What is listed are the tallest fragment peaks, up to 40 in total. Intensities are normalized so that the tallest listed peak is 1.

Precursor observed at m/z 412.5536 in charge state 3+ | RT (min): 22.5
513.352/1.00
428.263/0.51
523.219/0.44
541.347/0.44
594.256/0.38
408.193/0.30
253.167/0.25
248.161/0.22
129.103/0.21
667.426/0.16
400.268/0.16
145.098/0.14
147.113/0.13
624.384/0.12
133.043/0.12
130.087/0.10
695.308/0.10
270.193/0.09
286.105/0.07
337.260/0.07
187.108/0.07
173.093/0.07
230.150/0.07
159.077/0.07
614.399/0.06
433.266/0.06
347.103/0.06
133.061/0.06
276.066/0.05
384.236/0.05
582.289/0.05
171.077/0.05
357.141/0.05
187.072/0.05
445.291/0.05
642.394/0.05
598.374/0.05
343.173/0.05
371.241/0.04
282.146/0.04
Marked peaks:
129.10 y_1-H2O
130.09 y_1-NH3
133.04 imm. C(cam)
145.10 int TA-CO
147.11 y_1
159.08 int TG
173.09 int TA
187.07 int AD
230.15 y_2-H2O
248.16 y_2
253.17 b_2-NH3
270.19 b_2
276.07 int DC(cam)
347.10 int ADC(cam)
371.24 b_3
400.27 a_4
408.19 y_3
428.26 b_4
513.35 a_5
523.22 y_4
541.35 b_5
594.26 y_5
614.40 a_6
624.38 b_6-H2O
642.39 b_6
695.31 y_6
What it could be: {"LRTGLTADC(cam)TK": 0.99}
Modified residues: carbamidomethylation on C9
Formula: C50H90N16O18S
Precursor error: +4.0 ppm
Bond coverage: 9 of 10
Observed mass: 1234.639 Da
Residues the ladder does not order: L1-R2

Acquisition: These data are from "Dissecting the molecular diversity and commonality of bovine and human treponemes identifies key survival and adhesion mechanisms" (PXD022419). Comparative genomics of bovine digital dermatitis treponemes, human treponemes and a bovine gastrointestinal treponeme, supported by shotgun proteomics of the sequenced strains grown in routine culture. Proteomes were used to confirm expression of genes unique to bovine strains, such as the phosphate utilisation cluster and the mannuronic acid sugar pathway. Conditions of this sample: material: cell pellet. The proteins were cleaved with trypsin. Source instrument: Q Exactive.